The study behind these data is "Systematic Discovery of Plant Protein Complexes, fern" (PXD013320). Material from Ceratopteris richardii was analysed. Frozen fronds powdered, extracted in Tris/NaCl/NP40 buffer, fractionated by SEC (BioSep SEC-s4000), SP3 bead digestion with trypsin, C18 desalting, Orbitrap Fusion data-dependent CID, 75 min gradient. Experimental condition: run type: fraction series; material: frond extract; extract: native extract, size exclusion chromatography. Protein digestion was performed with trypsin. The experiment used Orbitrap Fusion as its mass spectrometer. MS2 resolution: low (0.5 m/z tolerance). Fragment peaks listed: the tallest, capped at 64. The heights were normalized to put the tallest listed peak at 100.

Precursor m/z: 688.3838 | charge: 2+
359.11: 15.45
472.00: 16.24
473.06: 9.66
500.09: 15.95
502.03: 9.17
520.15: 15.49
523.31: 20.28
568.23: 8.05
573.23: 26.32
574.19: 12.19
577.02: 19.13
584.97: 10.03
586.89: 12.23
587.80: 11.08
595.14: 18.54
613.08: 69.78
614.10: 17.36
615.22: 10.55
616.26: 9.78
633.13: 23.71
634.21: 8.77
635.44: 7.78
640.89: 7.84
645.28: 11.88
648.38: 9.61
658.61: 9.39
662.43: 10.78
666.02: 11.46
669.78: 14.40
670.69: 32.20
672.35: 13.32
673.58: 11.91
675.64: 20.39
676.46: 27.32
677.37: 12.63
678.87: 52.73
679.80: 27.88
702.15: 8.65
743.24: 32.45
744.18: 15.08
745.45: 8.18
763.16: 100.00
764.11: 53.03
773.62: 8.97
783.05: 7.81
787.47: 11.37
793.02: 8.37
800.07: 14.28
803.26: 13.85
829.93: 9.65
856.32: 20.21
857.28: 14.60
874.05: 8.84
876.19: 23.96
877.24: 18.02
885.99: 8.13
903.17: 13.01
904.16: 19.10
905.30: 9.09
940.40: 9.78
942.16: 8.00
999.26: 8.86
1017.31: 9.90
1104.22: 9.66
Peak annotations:
| m/z | ion |
|---|---|
| 359.11 | y3 |
| 472.00 | y4 |
| 502.03 | b5-18 |
| 520.15 | b5 |
| 573.23 | y5 |
| 574.19 | y5 iso1 |
| 633.13 | b6 |
| 634.21 | b6 iso1 |
| 743.24 | y7 |
| 744.18 | y7 iso1 |
| 803.26 | b8 |
| 856.32 | y8 |
| 904.16 | b9 |
| 905.30 | b9 iso1 |
| 1017.31 | b10 |
| 1104.22 | b11 |
Putative IDs:
- YGAEVIGITLSPR, 0.99
Theoretical neutral mass: 1374.7507 Da
Error: +1.7 ppm
Intensity explained: 23%
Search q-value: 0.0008
Protein match: Methyltransferase type 11 domain-containing protein (KP509_12G044000, A0A8T2TP45)
Location: 153-165
Organism: Ceratopteris richardii
Observed mass: 1374.753 Da